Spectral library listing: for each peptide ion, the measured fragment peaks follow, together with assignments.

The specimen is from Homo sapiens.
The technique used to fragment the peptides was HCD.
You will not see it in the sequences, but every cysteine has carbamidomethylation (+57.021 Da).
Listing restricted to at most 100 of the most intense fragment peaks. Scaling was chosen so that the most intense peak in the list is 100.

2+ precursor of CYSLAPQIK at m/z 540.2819
> m/z 101.071 (4) <imm(Q)>
> m/z 102.056 (1)
> m/z 110.072 (1)
> m/z 115.087 (2)
> m/z 116.016 (1)
> m/z 120.081 (5)
> m/z 129.103 (10) <y1-H2O>
> m/z 130.086 (6) <y1-NH3>
> m/z 133.043 (19) <a1>
> m/z 136.076 (21) <imm(Y)>
> m/z 143.118 (1)
> m/z 147.113 (10) <y1>
> m/z 147.550 (1)
> m/z 161.038 (3)
> m/z 173.129 (2) <SL-CO internal>
> m/z 188.071 (1)
> m/z 194.450 (1)
> m/z 199.107 (2)
> m/z 199.181 (13)
> m/z 201.124 (2) <SL internal>
> m/z 204.761 (1)
> m/z 205.098 (10)
> m/z 207.113 (6)
> m/z 217.133 (2)
> m/z 226.119 (16) <PQ internal>
> m/z 227.176 (5)
> m/z 233.092 (8)
> m/z 234.144 (2)
> m/z 235.107 (3)
> m/z 245.128 (2)
> m/z 251.085 (7)
> m/z 260.196 (7) <y2>
> m/z 278.095 (3)
> m/z 279.080 (17)
> m/z 296.107 (100) <a2>
> m/z 300.062 (2)
> m/z 301.061 (2)
> m/z 307.078 (2)
> m/z 311.207 (2)
> m/z 324.102 (16) <b2>
> m/z 339.202 (10) <PQI internal>
> m/z 371.229 (2) <y3-NH3>
> m/z 384.215 (1)
> m/z 388.256 (2) <y3>
> m/z 393.125 (11) <b3-H2O>
> m/z 410.239 (2) <LAPQ internal>
> m/z 411.134 (19) <b3>
> m/z 451.258 (2) <y8-H2O 2+>
> m/z 462.933 (5)
> m/z 479.193 (2)
> m/z 485.309 (59) <y4>
> m/z 497.271 (2)
> m/z 504.262 (2)
> m/z 506.209 (4) <b4-H2O>
> m/z 507.194 (2)
> m/z 511.779 (2)
> m/z 522.764 (3)
> m/z 529.945 (1)
> m/z 531.278 (8) <precursor-H2O 2+>
> m/z 531.767 (2) <precursor-NH3 2+>
> m/z 556.345 (24) <y5>
> m/z 577.242 (1) <b5-H2O>
> m/z 580.847 (2)
> m/z 603.334 (13)
> m/z 610.355 (2)
> m/z 636.368 (2)
> m/z 669.430 (14) <y6>
> m/z 693.889 (6)
> m/z 716.411 (2)
> m/z 756.462 (73) <y7>
> m/z 830.497 (1)
> m/z 919.517 (7) <y8>
Estimated confidence: secure

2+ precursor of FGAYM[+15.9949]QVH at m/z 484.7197
> m/z 110.072 (6) <imm(H)>
> m/z 120.081 (100) <imm(F)>
> m/z 129.103 (4)
> m/z 132.081 (2)
> m/z 136.076 (13) <imm(Y)>
> m/z 147.113 (2)
> m/z 156.077 (24) <y1>
> m/z 177.103 (17) <a2>
> m/z 205.098 (50) <b2>
> m/z 207.114 (8) <AY-CO internal>
> m/z 219.150 (1)
> m/z 230.081 (2)
> m/z 231.114 (2)
> m/z 235.108 (3) <AY internal>
> m/z 255.146 (11) <y2>
> m/z 276.101 (7) <M[+15.9949]Q internal>
> m/z 276.134 (14) <b3>
> m/z 292.129 (3) <GAY internal>
> m/z 311.106 (4) <YM[+15.9949] internal>
> m/z 315.156 (3) <y5-CH4SO 2+>
> m/z 347.154 (11) <y5 2+>
> m/z 365.194 (5) <y3-H2O>
> m/z 366.177 (6) <y3-NH3>
> m/z 375.169 (10) <M[+15.9949]QV internal>
> m/z 382.144 (2) <AYM[+15.9949] internal>
> m/z 382.674 (4) <y6 2+>
> m/z 383.206 (6) <y3>
> m/z 386.970 (2)
> m/z 403.971 (2)
> m/z 411.197 (2)
> m/z 439.164 (8) <YM[+15.9949]Q internal>
> m/z 440.161 (1)
> m/z 444.999 (2)
> m/z 466.242 (8) <y4-CH4SO>
> m/z 474.234 (2)
> m/z 478.233 (2)
> m/z 502.229 (3)
> m/z 510.198 (2)
> m/z 530.240 (19) <y4>
> m/z 538.235 (3) <YM[+15.9949]QV internal>
> m/z 545.275 (1)
> m/z 567.224 (1)
> m/z 585.265 (2)
> m/z 602.297 (4)
> m/z 609.269 (2)
> m/z 621.270 (1)
> m/z 629.306 (9) <y5-CH4SO>
> m/z 638.301 (2)
> m/z 649.261 (1)
> m/z 666.291 (4)
> m/z 693.304 (18) <y5>
> m/z 700.344 (8) <y6-CH4SO>
> m/z 757.365 (15) <y7-CH4SO>
> m/z 764.340 (11) <y6>
> m/z 821.362 (25) <y7>
Estimated confidence: secure

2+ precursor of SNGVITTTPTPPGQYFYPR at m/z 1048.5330
> m/z 202.084 (5) <b2>
> m/z 229.343 (3)
> m/z 259.104 (26) <b3>
> m/z 270.185 (3) <GVI internal>
> m/z 271.139 (4)
> m/z 272.174 (5) <y2>
> m/z 278.031 (5)
> m/z 304.772 (2)
> m/z 312.167 (5)
> m/z 313.150 (6)
> m/z 330.178 (7) <a4>
> m/z 340.161 (3) <b4-H2O>
> m/z 341.148 (5) <b4-NH3>
> m/z 344.020 (5)
> m/z 344.055 (4)
> m/z 358.173 (17) <b4>
> m/z 431.218 (3)
> m/z 436.684 (3)
> m/z 441.208 (4)
> m/z 537.269 (3)
> m/z 554.291 (4) <b6-H2O>
> m/z 562.781 (6) <y9 2+>
> m/z 659.086 (4)
> m/z 739.384 (5)
> m/z 1027.516 (4) <y8>
> m/z 1124.562 (32) <y9>
> m/z 1179.524 (5)
> m/z 1322.660 (100) <y11>
> m/z 1324.649 (27)
> m/z 1423.694 (17) <y12>
> m/z 1424.719 (17)
> m/z 1524.755 (18) <y13>
> m/z 1625.808 (25) <y14>
> m/z 1626.814 (36) <y14 isotope>
> m/z 1702.737 (5)
> m/z 1738.894 (9) <y15>
Estimated confidence: secure